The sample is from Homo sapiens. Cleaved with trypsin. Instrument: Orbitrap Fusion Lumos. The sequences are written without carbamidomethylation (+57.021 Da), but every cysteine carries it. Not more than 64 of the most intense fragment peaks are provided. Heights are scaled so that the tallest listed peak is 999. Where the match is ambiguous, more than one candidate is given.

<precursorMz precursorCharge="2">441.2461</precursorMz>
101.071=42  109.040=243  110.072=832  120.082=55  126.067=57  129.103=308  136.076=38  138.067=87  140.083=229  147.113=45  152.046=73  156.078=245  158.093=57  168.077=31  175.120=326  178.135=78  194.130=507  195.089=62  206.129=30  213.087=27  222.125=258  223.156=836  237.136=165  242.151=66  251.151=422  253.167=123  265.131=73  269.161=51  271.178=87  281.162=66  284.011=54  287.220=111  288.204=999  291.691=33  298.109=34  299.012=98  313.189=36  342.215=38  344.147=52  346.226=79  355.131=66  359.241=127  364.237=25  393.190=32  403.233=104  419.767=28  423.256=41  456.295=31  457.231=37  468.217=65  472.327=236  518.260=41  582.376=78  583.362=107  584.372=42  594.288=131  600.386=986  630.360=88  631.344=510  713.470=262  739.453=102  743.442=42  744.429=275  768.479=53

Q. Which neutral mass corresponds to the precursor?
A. 880.478 Da, found by subtracting 1.00728 from the m/z and multiplying the difference by 2.

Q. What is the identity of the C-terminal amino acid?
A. R, that is, arginine.

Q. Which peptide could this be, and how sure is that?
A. {"HILDDIR": "secure, 99%"}

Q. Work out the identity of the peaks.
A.
110.07 → imm H
158.09 → y1-NH3
175.12 → y1
223.16 → a2
251.15 → b2
271.18 → y2-NH3
288.20 → y2
344.15 → int(LDD)
346.23 → b3-H2O
364.24 → b3
403.23 → y3
457.23 → int(ILDD)
518.26 → y4
594.29 → b5
631.34 → y5
744.43 → y6